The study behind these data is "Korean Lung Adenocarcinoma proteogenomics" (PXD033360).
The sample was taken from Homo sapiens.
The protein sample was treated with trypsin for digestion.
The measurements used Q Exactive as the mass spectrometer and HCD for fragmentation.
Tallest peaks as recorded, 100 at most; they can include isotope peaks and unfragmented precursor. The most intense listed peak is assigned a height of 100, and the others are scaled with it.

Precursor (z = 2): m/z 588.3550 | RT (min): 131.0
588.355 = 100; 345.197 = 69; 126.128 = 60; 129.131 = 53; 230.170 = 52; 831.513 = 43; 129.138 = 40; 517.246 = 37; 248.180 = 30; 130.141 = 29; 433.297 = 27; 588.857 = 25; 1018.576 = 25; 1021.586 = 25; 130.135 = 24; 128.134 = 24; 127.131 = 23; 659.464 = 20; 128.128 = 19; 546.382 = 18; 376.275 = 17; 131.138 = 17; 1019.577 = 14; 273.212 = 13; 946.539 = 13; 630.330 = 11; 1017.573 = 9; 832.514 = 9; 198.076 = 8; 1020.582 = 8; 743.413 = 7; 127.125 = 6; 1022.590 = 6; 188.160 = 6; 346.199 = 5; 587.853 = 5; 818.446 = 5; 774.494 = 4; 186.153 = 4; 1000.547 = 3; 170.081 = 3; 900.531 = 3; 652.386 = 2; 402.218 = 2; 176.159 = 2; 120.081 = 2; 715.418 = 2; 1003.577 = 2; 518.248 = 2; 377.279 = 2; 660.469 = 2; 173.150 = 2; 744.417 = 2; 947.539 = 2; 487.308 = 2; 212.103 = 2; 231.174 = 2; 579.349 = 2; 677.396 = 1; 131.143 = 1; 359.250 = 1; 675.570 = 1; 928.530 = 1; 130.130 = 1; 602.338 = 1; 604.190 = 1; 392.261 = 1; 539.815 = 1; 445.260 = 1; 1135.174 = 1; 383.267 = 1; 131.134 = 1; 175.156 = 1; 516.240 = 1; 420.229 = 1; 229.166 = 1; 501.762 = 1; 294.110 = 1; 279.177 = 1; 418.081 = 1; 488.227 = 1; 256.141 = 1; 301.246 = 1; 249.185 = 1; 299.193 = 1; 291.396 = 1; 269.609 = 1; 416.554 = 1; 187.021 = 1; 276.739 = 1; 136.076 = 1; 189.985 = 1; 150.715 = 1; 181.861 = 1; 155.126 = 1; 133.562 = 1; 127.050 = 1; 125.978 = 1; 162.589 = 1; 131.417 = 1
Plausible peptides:
#1 (+229.16)-DGDILGK(+229.16) - high, 99%
Mods: a TMT 6/10/11-plex tag on the N-terminus and a TMT 6/10/11-plex tag on K7; Chemical formula: C46[13C]8H92N10[15N]2O16; Theoretical neutral mass: 1174.6963 Da; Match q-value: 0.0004; Residues the ladder does not order: none
Ion assignments:
588.355	precursor^2
345.197	b1
126.128	reporter ion
129.131	reporter ion
230.170	tag ion
831.513	y6
129.138	reporter ion
517.246	b3
130.141	reporter ion
433.297	y2
588.857	precursor^2 isotope
130.135	reporter ion
128.134	reporter ion
127.131	reporter ion
659.464	y4
128.128	reporter ion
546.382	y3
376.275	y1
131.138	reporter ion
630.330	b4
832.514	y6 isotope
743.413	b5
127.125	reporter ion
346.199	b1 isotope
774.494	y5
402.218	b2
715.418	a5
518.248	b3 isotope
377.279	y1 isotope
660.469	y4 isotope
744.417	b5 isotope
231.174	tag ion isotope
579.349	precursor-H2O^2
131.143	reporter ion
359.250	y1-NH3
130.130	reporter ion
602.338	a4
131.134	reporter ion